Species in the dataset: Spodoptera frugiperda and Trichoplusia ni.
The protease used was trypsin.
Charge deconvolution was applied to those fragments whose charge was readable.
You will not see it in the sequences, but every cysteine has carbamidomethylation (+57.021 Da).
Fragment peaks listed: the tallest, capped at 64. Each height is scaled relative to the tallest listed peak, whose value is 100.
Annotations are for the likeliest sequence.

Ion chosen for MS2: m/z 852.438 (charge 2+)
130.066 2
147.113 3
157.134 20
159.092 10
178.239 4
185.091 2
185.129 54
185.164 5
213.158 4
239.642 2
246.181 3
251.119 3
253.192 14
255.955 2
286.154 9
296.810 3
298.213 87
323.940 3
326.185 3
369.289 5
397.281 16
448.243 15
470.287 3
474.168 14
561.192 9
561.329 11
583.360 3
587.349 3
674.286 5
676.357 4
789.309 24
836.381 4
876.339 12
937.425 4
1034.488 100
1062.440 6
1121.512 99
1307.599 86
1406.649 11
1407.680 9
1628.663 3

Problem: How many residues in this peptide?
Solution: Residue count: 15.

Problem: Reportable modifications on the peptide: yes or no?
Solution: No, nothing to report.

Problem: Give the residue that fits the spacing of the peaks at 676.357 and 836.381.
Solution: The gap is 160.024, which matches cysteine (C) with carbamidomethylation, residue mass 160.031.

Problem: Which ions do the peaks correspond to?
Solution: 147.113 y1, 246.181 y2, 448.243 y4, 561.329 y5, 676.357 y6, 836.381 y7, 937.425 y8, 1034.488 y9, 1121.512 y10, 1307.599 y11, 1406.649 y12, 185.129 b2, 298.213 b3, 397.281 b4, 583.360 b5, 157.134 a2, 369.289 a4, 185.091 internal SP, 185.164 internal LV-CO, 213.158 internal LV, 286.154 internal VW, 474.168 internal PTCD, 674.286 internal PTCDIS, 159.092 imm(W)

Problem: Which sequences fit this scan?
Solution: ALLVWSPTCDISDVK
Probability correct: 99%

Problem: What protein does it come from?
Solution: REST corepressor 3 isoform X1 (LOC113495715, A0A7E5VQ39, Trichoplusia ni), residues 72 to 86.

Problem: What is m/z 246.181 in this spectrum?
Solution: The annotation at m/z 246.181 is y2, which stands for the last 2 residues (VK), charge 1+.